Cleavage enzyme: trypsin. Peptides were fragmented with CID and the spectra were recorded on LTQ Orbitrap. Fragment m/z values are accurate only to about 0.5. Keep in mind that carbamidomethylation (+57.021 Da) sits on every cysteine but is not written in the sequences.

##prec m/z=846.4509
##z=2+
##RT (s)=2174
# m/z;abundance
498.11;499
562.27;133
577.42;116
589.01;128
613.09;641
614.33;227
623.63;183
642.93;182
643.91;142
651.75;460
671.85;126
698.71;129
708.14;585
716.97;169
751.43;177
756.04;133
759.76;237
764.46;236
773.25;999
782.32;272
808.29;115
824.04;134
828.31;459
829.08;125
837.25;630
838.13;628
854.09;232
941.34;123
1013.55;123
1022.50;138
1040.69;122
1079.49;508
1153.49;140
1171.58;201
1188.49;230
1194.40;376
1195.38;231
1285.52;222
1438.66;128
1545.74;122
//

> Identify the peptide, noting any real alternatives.
RPEDDKISVMNFIK [99%]

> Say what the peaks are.
b4 498.11, b5 613.09, b12++ 716.97, y6 751.43, b13++ 773.25, parent-H2O++ 837.25, b7 854.09, b8 941.34, b9-H2O 1022.50, y9 1079.49, b10-H2O 1153.49, b10 1171.58, y10 1194.40, y10 13C 1195.38, b11 1285.52, y12 1438.66, b13 1545.74

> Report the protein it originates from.
Iron-regulated ABC transporter ATPase subunit SufC (C8U37_1126, A0A2T5IIU6), residues 109 to 122.

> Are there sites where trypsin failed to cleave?
1, after K6.